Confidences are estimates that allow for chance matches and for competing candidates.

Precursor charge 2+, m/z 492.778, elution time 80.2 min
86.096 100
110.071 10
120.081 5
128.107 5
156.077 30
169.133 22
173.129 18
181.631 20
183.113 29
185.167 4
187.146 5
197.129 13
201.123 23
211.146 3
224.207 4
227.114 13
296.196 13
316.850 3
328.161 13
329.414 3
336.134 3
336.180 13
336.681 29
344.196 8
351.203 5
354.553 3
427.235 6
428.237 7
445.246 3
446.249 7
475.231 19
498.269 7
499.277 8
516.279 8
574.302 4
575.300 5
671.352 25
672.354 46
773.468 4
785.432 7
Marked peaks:
m/z 86.096: imm. L/I
m/z 110.071: imm. H
m/z 120.081: imm. F
m/z 156.077: y(1)
m/z 169.133: PV-CO internal
m/z 173.129: a(2)
m/z 183.113: b(2)-H2O
m/z 197.129: PV internal
m/z 201.123: b(2)
m/z 211.146: IP internal
m/z 227.114: y(2)
m/z 296.196: b(3)-H2O
m/z 328.161: y(3)
m/z 336.180: y(6)^2
m/z 344.196: PVF internal
m/z 445.246: PVFT internal
m/z 475.231: y(4)
m/z 516.279: PVFTA internal
m/z 574.302: y(5)
m/z 671.352: y(6)
Candidate: VTIPVFTAH
Match confidence: high
Alternatives: none found
Formula: C47H73N11O12
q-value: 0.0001
Measured neutral mass: 983.541 Da
Order taken from the database: V1-T2

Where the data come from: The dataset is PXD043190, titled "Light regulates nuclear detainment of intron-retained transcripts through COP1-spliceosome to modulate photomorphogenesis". The sample was taken from Arabidopsis thaliana. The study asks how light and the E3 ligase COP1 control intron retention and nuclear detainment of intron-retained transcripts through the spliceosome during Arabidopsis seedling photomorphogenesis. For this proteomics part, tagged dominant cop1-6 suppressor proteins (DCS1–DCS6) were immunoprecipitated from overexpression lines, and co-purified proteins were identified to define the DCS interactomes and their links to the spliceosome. Experimental condition: genotype: DCS1 overexpression (YFP tag); treatment: immunoprecipitation bait DCS1 (YFP tag). The peptides come from proteins digested with trypsin. Mass spectrometer: Orbitrap Fusion. Fragmentation method: HCD.